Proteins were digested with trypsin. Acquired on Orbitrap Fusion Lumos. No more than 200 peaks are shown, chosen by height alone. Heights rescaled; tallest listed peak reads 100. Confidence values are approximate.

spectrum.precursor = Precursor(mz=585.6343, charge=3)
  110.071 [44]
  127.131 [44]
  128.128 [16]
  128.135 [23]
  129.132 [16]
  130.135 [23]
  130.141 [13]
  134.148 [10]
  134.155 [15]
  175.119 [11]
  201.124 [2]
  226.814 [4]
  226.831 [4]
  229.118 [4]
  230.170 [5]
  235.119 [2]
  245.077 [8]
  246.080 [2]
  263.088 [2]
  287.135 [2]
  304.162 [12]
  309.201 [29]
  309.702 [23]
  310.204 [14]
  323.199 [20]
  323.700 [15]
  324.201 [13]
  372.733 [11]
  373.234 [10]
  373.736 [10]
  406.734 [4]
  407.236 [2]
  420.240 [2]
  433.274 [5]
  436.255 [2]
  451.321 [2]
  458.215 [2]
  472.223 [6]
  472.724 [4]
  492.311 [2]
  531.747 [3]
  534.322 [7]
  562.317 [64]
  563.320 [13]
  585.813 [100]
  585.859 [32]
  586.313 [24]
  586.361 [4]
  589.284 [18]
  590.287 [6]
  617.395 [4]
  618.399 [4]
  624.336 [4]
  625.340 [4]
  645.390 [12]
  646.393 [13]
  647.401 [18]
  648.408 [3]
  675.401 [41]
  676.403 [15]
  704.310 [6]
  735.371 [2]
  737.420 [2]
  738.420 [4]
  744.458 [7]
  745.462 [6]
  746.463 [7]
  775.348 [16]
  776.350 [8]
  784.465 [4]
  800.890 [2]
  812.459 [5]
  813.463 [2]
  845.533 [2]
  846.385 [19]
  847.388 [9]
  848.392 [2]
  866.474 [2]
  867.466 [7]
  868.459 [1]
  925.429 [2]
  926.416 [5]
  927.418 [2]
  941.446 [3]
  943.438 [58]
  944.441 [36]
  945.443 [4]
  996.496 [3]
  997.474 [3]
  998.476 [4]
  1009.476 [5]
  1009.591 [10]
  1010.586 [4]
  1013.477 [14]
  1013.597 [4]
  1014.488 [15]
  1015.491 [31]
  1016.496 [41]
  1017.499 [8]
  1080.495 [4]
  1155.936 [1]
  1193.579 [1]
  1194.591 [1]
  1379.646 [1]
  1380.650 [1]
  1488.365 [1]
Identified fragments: 175.119 (y1 +R), 589.284 (y4 +NNW), 704.310 (y5 +D), 775.348 (y6 +A), 846.385 (y7 +A), 943.438 (y8 +P), 472.223 (y8(2+)), 1080.495 (y9 +H), 1193.579 (y10 +I), 1379.646 (y12 +GE), 433.274 (b2 +[+304.2071]-AG), 562.317 (b3 +E), 675.401 (b4 +I), 812.459 (b5 +H), 406.734 (b5(2+)), 458.215 (y3-17), 925.429 (y8-18), 926.416 (y8-17), 531.747 (y9-18(2+)), 534.322 (a3), 647.401 (a4), 784.465 (a5), 235.119 (int(HP)), 110.071 (imm H), 127.131 (reporter), 128.128 (reporter), 128.135 (reporter), 129.132 (reporter), 130.135 (reporter), 130.141 (reporter), 134.148 (reporter), 134.155 (reporter), 407.236 (b5(2+) 13C), 472.724 (y8(2+) 13C), 563.320 (b3 13C), 590.287 (y4 13C), 648.408 (a4 13C), 676.403 (b4 13C), 776.350 (y6 13C), 813.463 (b5 13C), 847.388 (y7 13C), 848.392 (y7 13C2), 927.418 (y8-17 13C), 944.441 (y8 13C), 945.443 (y8 13C2), 1194.591 (y10 13C), 1380.650 (y12 13C)
Interpretation: [+304.2071]-AGEIHPAADNNWR
Conf.: 99%
Mods: a TMTpro tag on the N-terminus; Chemical formula: C70[13C]7H116N22[15N]2O23; Monoisotopic mass: 1753.8821 Da; Precursor mass error: -0.6 ppm; Cleavages seen: 10 of 12; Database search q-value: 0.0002; Stretches of unproven order: N10-W12